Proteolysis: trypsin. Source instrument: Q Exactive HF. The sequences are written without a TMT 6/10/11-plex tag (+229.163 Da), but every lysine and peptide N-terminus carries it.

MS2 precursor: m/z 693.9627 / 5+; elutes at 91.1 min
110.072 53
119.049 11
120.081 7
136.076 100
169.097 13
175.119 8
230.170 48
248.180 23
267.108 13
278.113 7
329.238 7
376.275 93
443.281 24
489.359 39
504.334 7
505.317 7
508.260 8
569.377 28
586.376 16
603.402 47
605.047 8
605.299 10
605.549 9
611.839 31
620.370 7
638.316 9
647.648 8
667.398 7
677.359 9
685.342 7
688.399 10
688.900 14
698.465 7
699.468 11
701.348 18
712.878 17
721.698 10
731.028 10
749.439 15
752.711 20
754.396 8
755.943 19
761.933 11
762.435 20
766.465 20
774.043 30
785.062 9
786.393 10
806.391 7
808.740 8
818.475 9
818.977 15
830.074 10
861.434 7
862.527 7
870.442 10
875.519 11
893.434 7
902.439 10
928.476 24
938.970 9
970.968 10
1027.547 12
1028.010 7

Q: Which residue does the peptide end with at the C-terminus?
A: Lysine, K.

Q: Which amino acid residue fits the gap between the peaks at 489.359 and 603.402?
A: The gap amounts to 114.043; the matching residue is asparagine (N) at residue mass 114.043.

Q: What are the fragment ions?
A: 110.07 (imm. H), 136.08 (imm. Y), 169.10 (internal PA), 230.17 (whole tag), 267.11 (internal HE), 278.11 (internal YN), 376.28 (y1), 489.36 (y2), 508.26 (b2), 586.38 (y3-NH3), 603.40 (y3), 611.84 (b6^2+), 647.65 (b12^3+), 677.36 (b7^2+), 685.34 (b13^3+), 712.88 (b8^2+), 731.03 (b14^3+), 749.44 (y4-NH3), 766.47 (y4), 774.04 (b15^3+), 786.39 (b9^2+), 806.39 (b16^3+), 830.07 (b17^3+), 862.53 (y5-NH3), 893.43 (b11-H2O^2+), 902.44 (b11^2+), 970.97 (b12^2+)

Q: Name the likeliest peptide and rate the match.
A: YDKIEDMAM[Oxidation]MTHLHEPAVLYNLK
Confidence: strong, 85%
Close rivals: YDKIEDMAMM[Oxidation]THLHEPAVLYNLK [very weak, 10%]
Too few site-determining ions to place the modification firmly.

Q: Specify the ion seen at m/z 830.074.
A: m/z 830.074 is labelled b17^3+, which refers to the first 17 residues (YDKIEDMAMMTHLHEPA), charge 3+.

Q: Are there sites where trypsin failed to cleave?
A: 1, C-terminal to K3.

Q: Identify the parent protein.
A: Myosin-2 (MYH2, Q8MJV1), residues 85 to 107; number of other genes with the same peptide: 1.